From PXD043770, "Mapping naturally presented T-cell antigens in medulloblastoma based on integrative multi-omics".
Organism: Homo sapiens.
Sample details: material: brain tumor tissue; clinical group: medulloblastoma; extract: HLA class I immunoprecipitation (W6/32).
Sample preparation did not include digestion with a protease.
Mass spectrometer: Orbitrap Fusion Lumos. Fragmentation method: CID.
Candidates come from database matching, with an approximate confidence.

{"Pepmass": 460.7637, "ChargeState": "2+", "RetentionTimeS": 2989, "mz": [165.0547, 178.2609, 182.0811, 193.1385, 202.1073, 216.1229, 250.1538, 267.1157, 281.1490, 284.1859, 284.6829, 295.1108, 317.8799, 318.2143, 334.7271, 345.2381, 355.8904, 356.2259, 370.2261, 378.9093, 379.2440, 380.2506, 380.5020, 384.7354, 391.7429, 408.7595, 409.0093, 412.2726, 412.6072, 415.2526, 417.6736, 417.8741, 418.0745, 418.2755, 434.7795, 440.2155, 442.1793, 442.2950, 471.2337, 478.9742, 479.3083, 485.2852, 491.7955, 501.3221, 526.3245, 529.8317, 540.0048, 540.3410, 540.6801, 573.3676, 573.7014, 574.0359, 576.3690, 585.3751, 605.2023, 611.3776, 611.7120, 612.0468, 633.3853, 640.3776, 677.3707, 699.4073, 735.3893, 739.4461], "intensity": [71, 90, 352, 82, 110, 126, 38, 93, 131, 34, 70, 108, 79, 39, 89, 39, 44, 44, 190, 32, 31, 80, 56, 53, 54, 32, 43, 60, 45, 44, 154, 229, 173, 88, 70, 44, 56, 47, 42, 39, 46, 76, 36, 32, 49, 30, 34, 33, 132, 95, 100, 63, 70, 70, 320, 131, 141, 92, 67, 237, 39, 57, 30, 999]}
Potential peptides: none found